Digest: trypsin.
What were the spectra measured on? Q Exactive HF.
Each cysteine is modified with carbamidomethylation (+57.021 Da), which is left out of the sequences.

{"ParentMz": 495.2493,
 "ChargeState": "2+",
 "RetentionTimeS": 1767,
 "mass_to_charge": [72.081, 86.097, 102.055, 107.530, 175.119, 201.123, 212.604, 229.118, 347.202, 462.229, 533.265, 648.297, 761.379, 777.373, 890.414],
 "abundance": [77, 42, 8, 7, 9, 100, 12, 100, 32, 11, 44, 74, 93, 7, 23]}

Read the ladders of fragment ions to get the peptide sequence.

Precursor: m/z 495.2493; charge: 2+; neutral mass: 988.484 Da.

In the y series, reading runs from the C-terminus and begins at water plus a proton (19.018):
y1 175.119: +156.101 = R
y3 347.202: +172.083 = a gap, perhaps A + T
y4 462.229: +115.027 = D
y5 533.265: +71.036 = A
y6 648.297: +115.032 = D
y7 761.379: +113.082 = L/I
y8 890.414: +129.035 = E
Spacing between the final y ion and MH+: 99.08 = V

These singly charged ions give only part of the sequence: VELDAD{172.083}R. L is written for L/I.

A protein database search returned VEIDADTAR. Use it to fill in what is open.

- TA: calculated 172.085, observed 172.083
Its calculated mass is 988.483 Da, and the precursor gives 988.484.

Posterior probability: 0.99
Fragment ions: immonium V 72.081; immonium L/I 86.097; immonium E 102.055; y1 175.119; a2 201.123; b2 229.118; y3 347.202; y4 462.229; y5 533.265; y6 648.297; y7 761.379; y8 890.414